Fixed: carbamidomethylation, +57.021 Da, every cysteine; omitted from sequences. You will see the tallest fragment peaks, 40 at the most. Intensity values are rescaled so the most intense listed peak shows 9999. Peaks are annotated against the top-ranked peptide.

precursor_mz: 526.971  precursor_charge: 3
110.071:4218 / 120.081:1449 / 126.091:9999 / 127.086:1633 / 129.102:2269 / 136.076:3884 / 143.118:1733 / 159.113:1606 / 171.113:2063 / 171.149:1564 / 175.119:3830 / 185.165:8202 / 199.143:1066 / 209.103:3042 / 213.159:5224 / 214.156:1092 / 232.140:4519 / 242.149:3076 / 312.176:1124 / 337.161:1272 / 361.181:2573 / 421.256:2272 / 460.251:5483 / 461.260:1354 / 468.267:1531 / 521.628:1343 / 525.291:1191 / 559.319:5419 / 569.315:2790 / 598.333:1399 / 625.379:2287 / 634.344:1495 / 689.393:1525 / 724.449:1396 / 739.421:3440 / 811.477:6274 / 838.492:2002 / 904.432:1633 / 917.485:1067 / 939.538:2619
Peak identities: 126.09 is Imm-K(ac)-NH3 | 185.17 is a2 | 213.16 is b2 | 232.14 is y2 | 110.07 is Imm-H | 175.12 is y1 | 739.42 is y6 | 569.32 is y5 | 939.54 is y8 | 838.49 is y7 | 143.12 is Imm-K(ac) | 468.27 is y4 | 634.34 is y11++ | 525.29 is y9-H2O++
ID: LVVAEQTVK[+42.0106]THVGR [firm, 99%]
Mods: acetylation on K9
Theoretical neutral mass: 1577.8889 Da
Matched intensity: 47%
Cleavages seen: 9 of 13
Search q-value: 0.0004
Source protein: Two-component system regulator (SCO3640, Q9X8Q7)
Location: 187-200
Protein's organism: Streptomyces coelicolor
Measured neutral mass: 1577.891 Da

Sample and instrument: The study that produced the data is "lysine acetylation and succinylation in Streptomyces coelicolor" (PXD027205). The sample was taken from Streptomyces coelicolor. Experimental condition: strain: M145; material: mycelium cells; medium: TSB with 50 mM glucose; time: log phase, 2 days. The protein sample was treated with trypsin for digestion. The spectra come from Q Exactive HF-X, and fragmentation was by HCD.